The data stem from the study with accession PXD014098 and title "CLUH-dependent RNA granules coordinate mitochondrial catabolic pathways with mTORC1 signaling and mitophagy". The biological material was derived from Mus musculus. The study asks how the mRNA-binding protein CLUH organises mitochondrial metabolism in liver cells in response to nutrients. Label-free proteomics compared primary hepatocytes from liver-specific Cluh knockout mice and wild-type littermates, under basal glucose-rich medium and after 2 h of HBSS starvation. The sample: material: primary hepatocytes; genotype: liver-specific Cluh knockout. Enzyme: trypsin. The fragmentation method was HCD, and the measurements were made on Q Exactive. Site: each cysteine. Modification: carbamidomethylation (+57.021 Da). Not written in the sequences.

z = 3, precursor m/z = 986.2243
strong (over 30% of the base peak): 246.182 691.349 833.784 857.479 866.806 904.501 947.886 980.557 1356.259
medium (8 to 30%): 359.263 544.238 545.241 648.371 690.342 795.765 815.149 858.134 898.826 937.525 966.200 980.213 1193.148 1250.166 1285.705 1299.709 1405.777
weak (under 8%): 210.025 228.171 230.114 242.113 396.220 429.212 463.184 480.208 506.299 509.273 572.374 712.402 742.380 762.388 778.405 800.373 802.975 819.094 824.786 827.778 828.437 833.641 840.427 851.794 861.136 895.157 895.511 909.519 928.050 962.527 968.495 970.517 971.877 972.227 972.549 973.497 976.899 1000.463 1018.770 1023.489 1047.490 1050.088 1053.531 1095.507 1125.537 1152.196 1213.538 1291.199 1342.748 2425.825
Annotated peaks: 228.171: y_2-H2O, 246.182: y_2, 359.263: y_3, 572.374: y_5, 648.371: b_11^2, 802.975: b_14^2, 909.519: y_16^2, 928.050: b_16^2, 947.886: y_25^3, 970.517: y_9-NH3, 980.213: precursor-H2O^3, 980.557: precursor-NH3^3, 1193.148: b_21^2, 1250.166: b_22^2, 1291.199: b_23-NH3^2, 1299.709: b_23^2, 1356.259: b_24^2, 1405.777: b_25^2
Candidate sequences:
  DILGDRVKLERPVIHIDQTGENVIVK: 90%
Modifications: none
Molecular formula: C130H222N38O40
Calculated monoisotopic mass: 2955.6506 Da
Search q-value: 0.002
Source protein: Amine oxidase [flavin-containing] B (Maob, Q8BW75)
Protein positions: 223-248
Organism: Mus musculus
Observed mass: 2955.651 Da
Order taken from the database: I2-E10, P12-I14, H15-I16, D17-E21